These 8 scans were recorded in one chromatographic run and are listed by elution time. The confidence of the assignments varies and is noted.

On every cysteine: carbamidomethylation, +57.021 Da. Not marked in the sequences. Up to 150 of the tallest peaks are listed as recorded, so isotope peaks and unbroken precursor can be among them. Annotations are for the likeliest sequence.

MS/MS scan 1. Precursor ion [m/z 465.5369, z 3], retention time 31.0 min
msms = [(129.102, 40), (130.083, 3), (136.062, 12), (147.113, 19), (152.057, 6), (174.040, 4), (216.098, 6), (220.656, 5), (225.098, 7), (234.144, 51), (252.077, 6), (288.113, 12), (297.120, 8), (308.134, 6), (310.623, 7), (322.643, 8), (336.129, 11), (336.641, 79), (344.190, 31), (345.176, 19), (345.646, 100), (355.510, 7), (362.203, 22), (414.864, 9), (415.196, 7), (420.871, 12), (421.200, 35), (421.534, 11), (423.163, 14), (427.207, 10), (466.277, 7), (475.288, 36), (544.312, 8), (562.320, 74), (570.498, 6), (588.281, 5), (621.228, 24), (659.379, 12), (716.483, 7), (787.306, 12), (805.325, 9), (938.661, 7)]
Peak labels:
  562.320 y5
  234.144 y2
  129.102 y1-18
  475.288 y4
  344.190 y3-18
  362.203 y3
  345.176 y3-17
  147.113 y1
  423.163 b4-17
  659.379 y6
  336.129 b3-17
  544.312 y5-18
  225.098 internal SH
  216.098 b2
Interpretation: QSHSES[Phospho]PSLQSK
Confidence in the match: secure, 98%
Elemental formula: C53H88N17O25P; Error: +1.0 ppm; Protein match: Serine/arginine repetitive matrix protein 2 (SRRM2, Q9UQ35); Measured neutral mass: 1393.589 Da

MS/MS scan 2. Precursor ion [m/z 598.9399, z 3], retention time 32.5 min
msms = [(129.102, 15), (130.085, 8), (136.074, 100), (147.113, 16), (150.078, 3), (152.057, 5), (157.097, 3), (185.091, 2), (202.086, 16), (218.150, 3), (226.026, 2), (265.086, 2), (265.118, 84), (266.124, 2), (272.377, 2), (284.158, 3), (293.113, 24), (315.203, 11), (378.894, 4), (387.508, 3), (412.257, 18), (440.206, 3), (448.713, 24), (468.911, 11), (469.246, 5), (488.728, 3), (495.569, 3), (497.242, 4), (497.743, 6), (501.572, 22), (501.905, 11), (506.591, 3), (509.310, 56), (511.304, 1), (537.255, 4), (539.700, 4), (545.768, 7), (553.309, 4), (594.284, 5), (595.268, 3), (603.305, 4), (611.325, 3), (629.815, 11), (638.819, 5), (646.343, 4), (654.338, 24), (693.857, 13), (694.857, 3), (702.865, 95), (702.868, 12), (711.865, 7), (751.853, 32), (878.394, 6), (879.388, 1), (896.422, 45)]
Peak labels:
  136.074 imm Y
  702.865 y13-98^2
  265.118 a2
  509.310 y5
  751.853 y13^2
  654.338 y12-98^2
  293.113 b2
  501.572 y13^3
  412.257 y4
  147.113 y1
  129.102 y1-18
  501.905 y13^3 13C
  315.203 y3
  130.085 y1-17
  553.309 y10-98^2
  218.150 y2
  157.097 internal PS-28
  185.091 internal PS
  266.124 a2 13C
Interpretation: YEPSDKDRQS[Phospho]PPPAK
Confidence in the match: secure, 98%
Elemental formula: C74H116N21O29P; Error: -0.4 ppm; Protein match: Zinc finger CCCH domain-containing protein 18 (ZC3H18, Q86VM9); Measured neutral mass: 1793.798 Da

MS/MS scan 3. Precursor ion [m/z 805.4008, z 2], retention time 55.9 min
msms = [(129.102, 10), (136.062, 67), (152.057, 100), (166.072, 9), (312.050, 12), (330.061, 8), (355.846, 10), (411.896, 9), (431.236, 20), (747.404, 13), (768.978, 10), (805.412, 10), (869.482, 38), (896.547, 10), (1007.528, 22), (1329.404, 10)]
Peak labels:
  869.482 y7
  431.236 y3
Interpretation: KTSAVSS[Phospho]PLLDQQR
Confidence in the match: uncertain, 40%
Could also be: KTSAVS[Phospho]SPLLDQQR [outside chance, 10%]; KTS[Phospho]AVSSPLLDQQR [outside chance, 5%]; another sequence or form [uncertain, 45%]
Measured neutral mass: 1608.787 Da

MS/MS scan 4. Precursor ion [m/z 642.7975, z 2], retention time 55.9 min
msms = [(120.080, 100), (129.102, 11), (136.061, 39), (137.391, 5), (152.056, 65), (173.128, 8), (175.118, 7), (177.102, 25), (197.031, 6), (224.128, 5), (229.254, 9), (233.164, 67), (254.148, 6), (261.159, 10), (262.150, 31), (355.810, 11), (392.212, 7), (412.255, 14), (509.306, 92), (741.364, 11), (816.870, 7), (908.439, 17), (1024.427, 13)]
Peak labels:
  120.080 imm F
  509.306 y5
  233.164 a2
  412.255 y4
  1024.427 y10
  129.102 y1-18
  261.159 b2
Interpretation: LFS[Phospho]SSSSPPPAK
Confidence in the match: outside chance, 25%
Could also be: LFSS[Phospho]SSSPPPAK [outside chance, 25%]; LFSSSSS[Phospho]PPPAK [outside chance, 20%]; LFSSS[Phospho]SSPPPAK [outside chance, 10%]; another sequence or form [outside chance, 20%]
Protein match: C-Jun-amino-terminal kinase-interacting protein 3 (MAPK8IP3, Q9UPT6); Measured neutral mass: 1283.580 Da

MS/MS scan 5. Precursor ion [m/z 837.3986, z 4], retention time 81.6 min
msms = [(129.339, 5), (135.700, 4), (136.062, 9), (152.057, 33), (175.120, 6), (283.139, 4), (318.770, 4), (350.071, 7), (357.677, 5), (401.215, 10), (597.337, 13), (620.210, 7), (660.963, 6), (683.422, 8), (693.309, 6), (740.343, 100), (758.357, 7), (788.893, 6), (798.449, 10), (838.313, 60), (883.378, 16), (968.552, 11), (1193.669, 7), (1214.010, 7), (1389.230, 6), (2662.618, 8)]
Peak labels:
  883.378 b16^2
  597.337 y11^2
  968.552 y9
  798.449 y7
  683.422 y6
  1193.669 y11
  175.120 y1
  283.139 internal PQG
Interpretation: [Gln->pyro-Glu]-QRQPPGTQQSHSS[Phospho]PGEITSSPQGLDNPALLR
Confidence in the match: outside chance, 35%
Could also be: [Gln->pyro-Glu]-QRQPPGTQQSHS[Phospho]SPGEITSSPQGLDNPALLR [outside chance, 10%]; [Gln->pyro-Glu]-QRQPPGTQQS[Phospho]HSSPGEITSSPQGLDNPALLR [outside chance, 5%]; another sequence or form [uncertain, 50%]
Measured neutral mass: 3345.565 Da

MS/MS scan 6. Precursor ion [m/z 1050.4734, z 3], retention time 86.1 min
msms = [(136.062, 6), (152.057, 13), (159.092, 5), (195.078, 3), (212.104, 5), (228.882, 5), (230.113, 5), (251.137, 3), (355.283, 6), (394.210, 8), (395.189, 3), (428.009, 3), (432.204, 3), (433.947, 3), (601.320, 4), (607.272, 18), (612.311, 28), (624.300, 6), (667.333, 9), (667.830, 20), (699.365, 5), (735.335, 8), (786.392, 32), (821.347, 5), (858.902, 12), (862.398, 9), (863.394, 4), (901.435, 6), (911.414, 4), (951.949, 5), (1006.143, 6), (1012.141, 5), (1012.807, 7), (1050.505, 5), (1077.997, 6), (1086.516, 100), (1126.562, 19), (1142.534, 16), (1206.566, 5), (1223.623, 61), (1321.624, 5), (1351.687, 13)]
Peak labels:
  1086.516 y19^2
  1223.623 y11
  786.392 y7
  612.311 y11^2
  667.830 y12-17^2
  1126.562 y10
  1351.687 y12
  858.902 y15^2
  667.333 y12-18^2
  624.300 b6-98
  1077.997 y19-17^2
  901.435 y8
  699.365 y6
  159.092 imm W
  212.104 b2-18
  230.113 b2
  951.949 y16^2
  432.204 y3
Interpretation: QTLS[Phospho]PDQQPTAWSYDQPPKDSPLGPCR
Confidence in the match: probable, 90%
Elemental formula: C133H202N37O48PS; Error: +0.7 ppm; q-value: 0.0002; Protein match: Phosphatidylinositol 3,4,5-trisphosphate 5-phosphatase 1 (INPP5D, Q92835); Measured neutral mass: 3148.398 Da

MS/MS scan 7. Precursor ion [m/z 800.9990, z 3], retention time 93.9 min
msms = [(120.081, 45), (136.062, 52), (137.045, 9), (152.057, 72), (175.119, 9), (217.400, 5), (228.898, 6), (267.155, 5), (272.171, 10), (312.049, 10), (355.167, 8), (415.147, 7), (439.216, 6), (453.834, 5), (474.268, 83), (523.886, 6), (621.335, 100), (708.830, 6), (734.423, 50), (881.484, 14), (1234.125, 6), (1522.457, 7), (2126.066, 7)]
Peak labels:
  621.335 y5
  474.268 y4
  734.423 y6
  120.081 imm F
  881.484 y7
  175.119 y1
  415.147 b4-18
Interpretation: ESTDGSTNSNSS[Phospho]DGTFIFPTTR
Confidence in the match: outside chance, 15%
Could also be: ESTDGSTNSNS[Phospho]SDGTFIFPTTR [outside chance, 10%]; ESTDGSTNS[Phospho]NSSDGTFIFPTTR [outside chance, 5%]; ESTDGSTNSNSSDGT[Phospho]FIFPTTR [outside chance, 5%]; another sequence or form [favoured, 65%]
Measured neutral mass: 2399.975 Da

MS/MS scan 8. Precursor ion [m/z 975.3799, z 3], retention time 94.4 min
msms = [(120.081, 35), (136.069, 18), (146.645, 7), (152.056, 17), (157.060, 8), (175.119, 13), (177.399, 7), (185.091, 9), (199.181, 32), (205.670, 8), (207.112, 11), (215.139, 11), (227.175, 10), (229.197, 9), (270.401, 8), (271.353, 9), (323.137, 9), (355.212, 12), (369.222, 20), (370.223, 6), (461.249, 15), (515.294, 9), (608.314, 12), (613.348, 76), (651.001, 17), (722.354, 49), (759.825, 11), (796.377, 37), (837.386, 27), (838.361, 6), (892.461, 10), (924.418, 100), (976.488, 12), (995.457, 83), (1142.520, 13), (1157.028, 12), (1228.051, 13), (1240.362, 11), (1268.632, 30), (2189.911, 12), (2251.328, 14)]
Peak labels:
  924.418 y8
  995.457 y9
  722.354 y6
  120.081 imm F
  199.181 a2
  837.386 y7
  461.249 y4
  175.119 y1
  1142.520 y10
  608.314 y5
  227.175 b2
Interpretation: LIS[Phospho]METSSSSDDSCDSFASDNFANTR
Confidence in the match: outside chance, 20%
Could also be: LISMETSSSSDDSCDS[Phospho]FASDNFANTR [outside chance, 10%]; LISMETS[Phospho]SSSDDSCDSFASDNFANTR [outside chance, 10%]; LISMETSSSSDDS[Phospho]CDSFASDNFANTR [outside chance, 10%]; another sequence or form [uncertain, 50%]
Measured neutral mass: 2923.118 Da

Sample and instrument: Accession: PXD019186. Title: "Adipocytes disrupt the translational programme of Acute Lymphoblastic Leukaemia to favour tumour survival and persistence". Organism: Homo sapiens. Sample conditions: strain: Nalm-6; material: leukaemia cells isolated from co-culture; health: acute lymphoblastic leukaemia; medium: RPMI 1640 with 10% FBS; extract: phosphopeptides (TiO2 enrichment). The digest was prepared with trypsin. Data acquired on Q Exactive.